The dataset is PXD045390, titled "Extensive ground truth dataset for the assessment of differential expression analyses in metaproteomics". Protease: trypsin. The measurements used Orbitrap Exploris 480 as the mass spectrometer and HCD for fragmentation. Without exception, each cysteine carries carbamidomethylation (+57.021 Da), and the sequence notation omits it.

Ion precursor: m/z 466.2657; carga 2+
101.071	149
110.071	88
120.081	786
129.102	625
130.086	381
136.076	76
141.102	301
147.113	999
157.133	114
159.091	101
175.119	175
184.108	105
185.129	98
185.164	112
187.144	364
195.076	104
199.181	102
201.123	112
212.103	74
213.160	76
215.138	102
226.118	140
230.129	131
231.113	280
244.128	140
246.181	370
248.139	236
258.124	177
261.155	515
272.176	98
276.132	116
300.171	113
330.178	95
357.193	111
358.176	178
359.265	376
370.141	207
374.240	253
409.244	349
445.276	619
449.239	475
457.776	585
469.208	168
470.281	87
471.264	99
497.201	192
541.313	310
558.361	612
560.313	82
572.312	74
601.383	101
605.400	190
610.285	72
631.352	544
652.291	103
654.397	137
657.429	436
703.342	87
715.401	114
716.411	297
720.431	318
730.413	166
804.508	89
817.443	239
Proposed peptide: NPDFVLVK
Confidence in the match: 99%
Competing matches: n/a
PTMs: none | Theoretical neutral mass: 930.5175 Da | Matched intensity: 31% | Neutral mass: 930.517 Da
Peak identities: 147.113: y1 | 246.181: y2 | 359.265: y3 | 605.400: y5 | 720.431: y6 | 409.244: y7^2+ | 212.103: b2 | 129.102: y1-H2O | 130.086: y1-NH3 | 195.076: b2-NH3 | 184.108: a2 | 572.312: internal-PDFVL | 120.081: F immonium